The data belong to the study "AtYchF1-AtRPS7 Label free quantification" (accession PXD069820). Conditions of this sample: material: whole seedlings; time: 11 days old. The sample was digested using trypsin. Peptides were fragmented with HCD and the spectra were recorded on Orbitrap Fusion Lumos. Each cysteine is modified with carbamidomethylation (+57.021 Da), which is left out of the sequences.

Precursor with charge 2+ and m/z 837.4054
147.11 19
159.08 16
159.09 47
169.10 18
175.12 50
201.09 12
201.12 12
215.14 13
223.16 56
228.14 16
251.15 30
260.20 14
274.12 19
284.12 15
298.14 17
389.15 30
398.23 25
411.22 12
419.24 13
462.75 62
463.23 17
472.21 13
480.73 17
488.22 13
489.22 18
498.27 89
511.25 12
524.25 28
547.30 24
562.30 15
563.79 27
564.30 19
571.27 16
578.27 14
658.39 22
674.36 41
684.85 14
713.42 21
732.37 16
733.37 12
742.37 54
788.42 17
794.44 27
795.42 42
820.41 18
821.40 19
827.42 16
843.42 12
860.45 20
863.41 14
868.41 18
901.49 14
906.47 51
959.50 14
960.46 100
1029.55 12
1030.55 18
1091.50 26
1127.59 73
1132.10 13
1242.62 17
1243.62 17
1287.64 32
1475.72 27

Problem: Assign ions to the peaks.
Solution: 147.11: y1+; 260.20: y2+; 732.37: y6+; 959.50: y8+; 1030.55: y9+; 1127.59: y10+; 564.30: y10++; 1242.62: y11+; 159.08: b2+; 159.09: W immonium; 1243.62: y11+ 13C

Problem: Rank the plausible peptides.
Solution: SASWDPAVQDIEDLK
Confidence: secure, 99%

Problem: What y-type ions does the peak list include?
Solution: y1, y2, y6, y8, y9, y10 and y11.

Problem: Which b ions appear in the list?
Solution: b2.